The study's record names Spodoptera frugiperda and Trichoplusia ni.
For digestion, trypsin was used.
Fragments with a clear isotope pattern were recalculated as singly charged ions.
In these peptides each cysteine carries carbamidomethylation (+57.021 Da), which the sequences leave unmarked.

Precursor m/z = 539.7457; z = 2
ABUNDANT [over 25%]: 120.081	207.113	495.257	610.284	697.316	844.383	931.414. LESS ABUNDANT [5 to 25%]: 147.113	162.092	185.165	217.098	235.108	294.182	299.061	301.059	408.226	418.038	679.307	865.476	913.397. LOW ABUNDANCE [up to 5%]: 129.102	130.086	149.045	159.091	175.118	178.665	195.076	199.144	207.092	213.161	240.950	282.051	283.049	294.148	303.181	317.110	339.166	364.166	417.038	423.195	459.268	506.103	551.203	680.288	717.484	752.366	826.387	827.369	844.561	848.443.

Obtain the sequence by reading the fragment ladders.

The neutral mass is 1077.477 Da for the 2+ precursor at m/z 539.7457.

y series, reading in from the C-terminus, initial value water plus a proton (19.018):
y1 147.113: +128.095 = K
y2 294.182: +147.069 = F
y3 408.226: +114.044 = N
y4 495.257: +87.031 = S
y5 610.284: +115.027 = a mass that would fit D
y6 697.316: +87.032 = S
y7 844.383: +147.067 = F
y8 931.414: +87.031 = S
Subtracting the last y ion from MH+: 147.07 = F

From these steps alone: FSFS<115.027>SNFK.

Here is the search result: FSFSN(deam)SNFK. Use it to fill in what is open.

115.027 Da is N(deam), whose residues add up to 115.027.
Calculated mass 1077.477 Da; observed 1077.477 Da.

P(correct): 99%
Ions assigned: 120.081: imm. F | 129.102: y1-H2O+ | 130.086: y1-NH3+ | 147.113: y1+ | 207.113: a2+ | 217.098: b2-H2O+ | 235.108: b2+ | 294.182: y2+ | 317.110: int. N(deam)SN | 364.166: b3-H2O+ | 408.226: y3+ | 495.257: y4+ | 610.284: y5+ | 679.307: y6-H2O+ | 680.288: y6-NH3+ | 697.316: y6+ | 844.383: y7+ | 931.414: y8+